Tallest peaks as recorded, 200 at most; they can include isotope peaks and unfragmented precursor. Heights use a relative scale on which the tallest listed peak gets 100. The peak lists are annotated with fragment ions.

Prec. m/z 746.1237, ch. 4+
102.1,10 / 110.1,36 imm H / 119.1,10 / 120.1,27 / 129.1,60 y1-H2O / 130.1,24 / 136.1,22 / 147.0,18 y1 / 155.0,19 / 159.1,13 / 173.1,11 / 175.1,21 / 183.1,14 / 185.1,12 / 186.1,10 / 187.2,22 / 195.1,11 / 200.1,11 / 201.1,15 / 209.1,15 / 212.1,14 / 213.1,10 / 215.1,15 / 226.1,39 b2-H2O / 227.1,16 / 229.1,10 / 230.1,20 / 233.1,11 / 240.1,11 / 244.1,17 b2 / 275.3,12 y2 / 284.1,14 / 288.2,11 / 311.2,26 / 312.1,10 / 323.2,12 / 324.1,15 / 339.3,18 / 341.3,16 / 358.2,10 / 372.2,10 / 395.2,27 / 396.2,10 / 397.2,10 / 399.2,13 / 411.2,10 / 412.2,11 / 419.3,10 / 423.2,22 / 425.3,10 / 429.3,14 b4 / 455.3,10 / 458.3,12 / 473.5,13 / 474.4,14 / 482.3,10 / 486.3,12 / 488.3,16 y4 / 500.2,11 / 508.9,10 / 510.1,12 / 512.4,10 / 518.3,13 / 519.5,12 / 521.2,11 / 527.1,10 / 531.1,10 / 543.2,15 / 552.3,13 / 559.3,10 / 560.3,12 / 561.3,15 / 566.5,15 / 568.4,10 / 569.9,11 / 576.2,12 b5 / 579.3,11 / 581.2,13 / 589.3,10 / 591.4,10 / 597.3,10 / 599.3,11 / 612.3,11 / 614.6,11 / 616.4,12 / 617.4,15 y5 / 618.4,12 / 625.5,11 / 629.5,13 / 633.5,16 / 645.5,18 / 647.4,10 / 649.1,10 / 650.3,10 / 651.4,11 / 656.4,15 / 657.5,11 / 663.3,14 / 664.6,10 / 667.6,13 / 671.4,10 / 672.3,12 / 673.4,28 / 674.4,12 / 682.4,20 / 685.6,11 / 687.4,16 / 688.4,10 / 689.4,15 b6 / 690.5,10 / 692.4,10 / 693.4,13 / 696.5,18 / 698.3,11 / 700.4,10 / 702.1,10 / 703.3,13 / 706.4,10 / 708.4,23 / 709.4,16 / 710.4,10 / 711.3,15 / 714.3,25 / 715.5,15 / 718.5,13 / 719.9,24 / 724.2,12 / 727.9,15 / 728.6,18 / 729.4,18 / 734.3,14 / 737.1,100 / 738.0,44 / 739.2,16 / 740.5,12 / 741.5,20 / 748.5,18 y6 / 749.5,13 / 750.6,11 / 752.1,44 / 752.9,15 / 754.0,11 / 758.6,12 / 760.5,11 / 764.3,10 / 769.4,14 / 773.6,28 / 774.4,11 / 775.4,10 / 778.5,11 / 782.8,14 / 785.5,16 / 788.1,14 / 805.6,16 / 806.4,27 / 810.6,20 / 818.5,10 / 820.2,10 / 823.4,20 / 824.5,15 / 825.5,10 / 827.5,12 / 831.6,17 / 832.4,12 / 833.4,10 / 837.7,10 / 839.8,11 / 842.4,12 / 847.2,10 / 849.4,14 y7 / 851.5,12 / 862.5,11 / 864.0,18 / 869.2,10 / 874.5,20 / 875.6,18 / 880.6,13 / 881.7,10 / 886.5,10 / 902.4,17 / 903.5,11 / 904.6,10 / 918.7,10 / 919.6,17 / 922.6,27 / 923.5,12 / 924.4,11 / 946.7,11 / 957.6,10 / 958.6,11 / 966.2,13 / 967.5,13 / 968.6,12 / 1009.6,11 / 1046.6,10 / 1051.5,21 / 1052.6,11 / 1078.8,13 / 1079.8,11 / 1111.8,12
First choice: KDGQM[Oxidation]LPGEDEPLHALVTANTMENVKK (prob. 0.85) / KDGQMLPGEDEPLHALVTANTM[Oxidation]ENVKK (prob. 0.15)
The site of the modification is ambiguous.
Elemental formula: C126H209N35O44S2; Monoisotopic mass: 2980.4634 Da; Error: +0.8 ppm; Source protein: Splicing factor 1 (Sf1, Q64213); Position in protein: 191-217; Organism: Mus musculus; Order not fixed by the main ion series: K1-D2, G3-Q4, P7-N20, N24-V25

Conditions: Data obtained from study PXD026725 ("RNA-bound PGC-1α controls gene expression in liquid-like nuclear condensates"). Species: Mus musculus. The protease here was trypsin. Fragment tolerance: 0.5 m/z.